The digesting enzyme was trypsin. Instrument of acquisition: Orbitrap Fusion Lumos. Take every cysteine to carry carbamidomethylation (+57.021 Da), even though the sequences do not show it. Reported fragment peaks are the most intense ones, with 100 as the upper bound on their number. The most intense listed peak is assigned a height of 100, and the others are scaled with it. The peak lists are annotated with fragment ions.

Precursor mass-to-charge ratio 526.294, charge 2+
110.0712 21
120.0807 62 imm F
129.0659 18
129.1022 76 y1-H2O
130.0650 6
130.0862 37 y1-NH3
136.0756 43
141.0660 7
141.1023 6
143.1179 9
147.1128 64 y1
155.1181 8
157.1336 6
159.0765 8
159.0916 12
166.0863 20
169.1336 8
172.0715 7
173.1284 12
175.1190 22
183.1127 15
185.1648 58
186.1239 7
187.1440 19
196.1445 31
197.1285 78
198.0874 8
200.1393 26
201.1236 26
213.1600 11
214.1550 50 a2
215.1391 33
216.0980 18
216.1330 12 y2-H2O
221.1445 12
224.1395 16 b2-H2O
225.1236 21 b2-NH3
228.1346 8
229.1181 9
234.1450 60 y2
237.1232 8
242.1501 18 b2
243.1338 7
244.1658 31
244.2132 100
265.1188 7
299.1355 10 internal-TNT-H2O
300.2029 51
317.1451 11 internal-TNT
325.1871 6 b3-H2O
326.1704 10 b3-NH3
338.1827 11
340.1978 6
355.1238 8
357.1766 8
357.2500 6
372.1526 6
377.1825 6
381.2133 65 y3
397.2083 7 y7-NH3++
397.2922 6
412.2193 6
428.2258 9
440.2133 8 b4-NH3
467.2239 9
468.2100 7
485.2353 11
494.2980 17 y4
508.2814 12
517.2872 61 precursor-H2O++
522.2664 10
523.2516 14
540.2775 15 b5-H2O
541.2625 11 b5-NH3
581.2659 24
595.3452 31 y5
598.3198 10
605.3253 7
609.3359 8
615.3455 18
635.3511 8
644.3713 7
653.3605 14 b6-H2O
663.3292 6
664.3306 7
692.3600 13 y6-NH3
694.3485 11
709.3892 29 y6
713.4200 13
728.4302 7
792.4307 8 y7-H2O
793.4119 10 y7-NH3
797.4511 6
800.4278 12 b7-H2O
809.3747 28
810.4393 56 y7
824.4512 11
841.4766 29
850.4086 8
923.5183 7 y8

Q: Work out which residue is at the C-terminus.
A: Lysine (K)

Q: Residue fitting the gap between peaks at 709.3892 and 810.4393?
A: The residue matching the gap of 101.0501 is threonine (T), residue mass 101.0477.

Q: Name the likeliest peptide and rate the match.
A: QLTNTIFSK (very high, 99%)